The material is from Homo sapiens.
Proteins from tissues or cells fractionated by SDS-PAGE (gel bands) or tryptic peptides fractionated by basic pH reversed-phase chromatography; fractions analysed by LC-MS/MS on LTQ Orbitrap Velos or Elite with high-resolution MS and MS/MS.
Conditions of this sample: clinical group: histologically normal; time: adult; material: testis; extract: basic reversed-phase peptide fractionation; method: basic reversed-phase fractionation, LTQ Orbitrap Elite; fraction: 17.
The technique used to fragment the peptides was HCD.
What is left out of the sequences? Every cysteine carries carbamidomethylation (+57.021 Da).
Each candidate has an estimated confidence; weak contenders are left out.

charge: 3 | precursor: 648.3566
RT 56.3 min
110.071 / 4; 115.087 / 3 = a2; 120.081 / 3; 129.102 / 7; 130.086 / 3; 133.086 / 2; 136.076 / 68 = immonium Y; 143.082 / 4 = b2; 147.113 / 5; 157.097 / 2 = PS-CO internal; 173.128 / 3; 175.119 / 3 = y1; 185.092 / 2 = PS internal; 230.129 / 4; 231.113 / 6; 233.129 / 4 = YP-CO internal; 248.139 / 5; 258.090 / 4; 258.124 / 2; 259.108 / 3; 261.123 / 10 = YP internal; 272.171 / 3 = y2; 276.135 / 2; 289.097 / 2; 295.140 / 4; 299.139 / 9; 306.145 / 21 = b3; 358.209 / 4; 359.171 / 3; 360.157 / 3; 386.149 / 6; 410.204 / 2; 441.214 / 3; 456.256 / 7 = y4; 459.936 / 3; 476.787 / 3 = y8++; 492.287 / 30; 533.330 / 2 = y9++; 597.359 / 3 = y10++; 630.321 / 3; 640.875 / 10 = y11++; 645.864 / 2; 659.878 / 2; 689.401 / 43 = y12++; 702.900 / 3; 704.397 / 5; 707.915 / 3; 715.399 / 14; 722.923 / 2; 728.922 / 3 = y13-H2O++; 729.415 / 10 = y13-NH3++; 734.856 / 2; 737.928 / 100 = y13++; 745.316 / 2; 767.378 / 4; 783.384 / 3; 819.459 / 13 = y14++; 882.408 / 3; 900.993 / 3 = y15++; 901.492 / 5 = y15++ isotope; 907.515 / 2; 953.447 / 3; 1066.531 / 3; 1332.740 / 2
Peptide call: AAYYPPSQIARLRPSPR - very strong
Mods: none; Elemental formula: C88H139N27O23; Monoisotopic mass: 1942.0537 Da; Mass error: -3.0 ppm; Bond coverage: 11 of 16; Observed mass: 1942.048 Da; Stretches of unproven order: A10-R13, P14-S15